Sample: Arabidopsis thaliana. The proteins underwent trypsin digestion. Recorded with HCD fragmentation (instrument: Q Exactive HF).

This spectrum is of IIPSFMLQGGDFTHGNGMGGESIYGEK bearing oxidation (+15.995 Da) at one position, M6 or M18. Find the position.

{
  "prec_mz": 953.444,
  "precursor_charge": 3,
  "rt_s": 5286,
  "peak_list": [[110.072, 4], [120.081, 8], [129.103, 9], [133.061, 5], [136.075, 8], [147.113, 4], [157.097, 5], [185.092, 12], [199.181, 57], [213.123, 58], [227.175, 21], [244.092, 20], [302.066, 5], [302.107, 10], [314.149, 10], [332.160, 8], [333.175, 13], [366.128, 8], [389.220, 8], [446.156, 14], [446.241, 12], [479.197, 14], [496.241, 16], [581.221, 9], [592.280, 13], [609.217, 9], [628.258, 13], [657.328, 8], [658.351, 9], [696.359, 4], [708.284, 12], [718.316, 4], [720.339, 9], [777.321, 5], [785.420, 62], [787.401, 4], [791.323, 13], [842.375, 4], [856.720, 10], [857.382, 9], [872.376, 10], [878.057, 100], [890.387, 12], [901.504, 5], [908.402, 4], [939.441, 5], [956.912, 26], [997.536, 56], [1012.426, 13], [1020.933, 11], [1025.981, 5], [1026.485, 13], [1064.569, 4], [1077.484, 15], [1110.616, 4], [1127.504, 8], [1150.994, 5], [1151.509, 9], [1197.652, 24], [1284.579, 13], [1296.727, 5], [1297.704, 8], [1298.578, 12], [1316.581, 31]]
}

The peptide is IIPSFM[+15.9949]LQGGDFTHGNGMGGESIYGEK; the site is M6. The modification must be on M6, not on M18, to fit y19++ at 956.912, y21++ at 1077.484 and y13+ at 1298.578.

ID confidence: 99%
Annotated peaks: y1+ at 147.113 | y3+ at 333.175 | y4+ at 496.241 | y6+ at 696.359 | y9+ at 939.441 | y11+ at 1127.504 | y13+ at 1298.578 | y14++ at 718.316 | y16++ at 842.375 | y19++ at 956.912 | y20++ at 1020.933 | y21++ at 1077.484 | y22++ at 1150.994 | y25++ at 1316.581 | y25+++ at 878.057 | b2+ at 227.175 | y1-H2O+ at 129.103 | y20-NH3++ at 1012.426 | y25-CH4SO++ at 1284.579 | a2+ at 199.181 | int. GGE at 244.092 | int. PSF-H2O at 314.149 | int. PSF at 332.160 | int. PSFM[+15.9949] at 479.197 | int. PSFM[+15.9949]L at 592.280 | int. PSFM[+15.9949]LQ at 720.339 | immonium H at 110.072 | immonium F at 120.081 | immonium Y at 136.075